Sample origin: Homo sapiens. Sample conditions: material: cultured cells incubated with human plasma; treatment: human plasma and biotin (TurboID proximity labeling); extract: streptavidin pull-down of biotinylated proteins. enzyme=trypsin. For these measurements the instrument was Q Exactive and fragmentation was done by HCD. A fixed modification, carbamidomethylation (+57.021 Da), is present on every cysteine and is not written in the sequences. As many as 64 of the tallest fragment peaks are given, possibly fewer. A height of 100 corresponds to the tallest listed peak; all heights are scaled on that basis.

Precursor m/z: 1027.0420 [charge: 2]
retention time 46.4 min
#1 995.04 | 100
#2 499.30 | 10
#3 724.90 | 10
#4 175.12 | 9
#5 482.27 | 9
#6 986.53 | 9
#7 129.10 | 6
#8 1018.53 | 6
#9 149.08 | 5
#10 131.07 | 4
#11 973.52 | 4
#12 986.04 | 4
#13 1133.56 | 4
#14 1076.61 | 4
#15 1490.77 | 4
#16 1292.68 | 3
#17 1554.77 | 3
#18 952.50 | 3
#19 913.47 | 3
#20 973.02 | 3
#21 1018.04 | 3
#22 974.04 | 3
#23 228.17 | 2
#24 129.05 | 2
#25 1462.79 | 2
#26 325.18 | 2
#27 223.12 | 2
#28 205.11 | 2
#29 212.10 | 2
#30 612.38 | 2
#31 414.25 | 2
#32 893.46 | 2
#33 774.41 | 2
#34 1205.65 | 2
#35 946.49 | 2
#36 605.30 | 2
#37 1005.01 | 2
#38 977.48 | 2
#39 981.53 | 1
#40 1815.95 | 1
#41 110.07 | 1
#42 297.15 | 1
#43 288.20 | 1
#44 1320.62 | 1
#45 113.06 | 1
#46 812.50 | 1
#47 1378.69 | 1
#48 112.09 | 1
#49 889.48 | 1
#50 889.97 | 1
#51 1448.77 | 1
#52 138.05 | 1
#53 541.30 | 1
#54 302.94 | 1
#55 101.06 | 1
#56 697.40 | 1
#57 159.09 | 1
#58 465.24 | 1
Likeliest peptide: KM(+15.99)TLDRSEYTSLIPNLR, 99%
Chemical formula: C88H149N25O29S; Intensity explained: 68%; Cleavages seen: 10 of 16; Protein: Low-density lipoprotein receptor (LDLR, P01130); Protein positions: 411-427; Observed mass: 2052.069 Da; Residues the ladder does not order: K1-M2, T3-D5, Y9-T10, S11-L12, P14-N15
Peak labels:
imm. R-NH3 112.09
y1+ 175.12
y2+ 288.20
int. IPN 325.18
y4-NH3+ 482.27
y4+ 499.30
b5-CH4SO+ 541.30
b5+ 605.30
y5+ 612.38
b6-CH4SO+ 697.40
y12++ 724.90
y7+ 812.50
y15++ 889.48
b8+ 977.48
p-CH4SO++ 995.04
p-H2O++ 1018.04
p-NH3++ 1018.53
y9+ 1076.61
y10+ 1205.65
y11+ 1292.68
y12+ 1448.77
b13-CH4SO+ 1490.77
b13+ 1554.77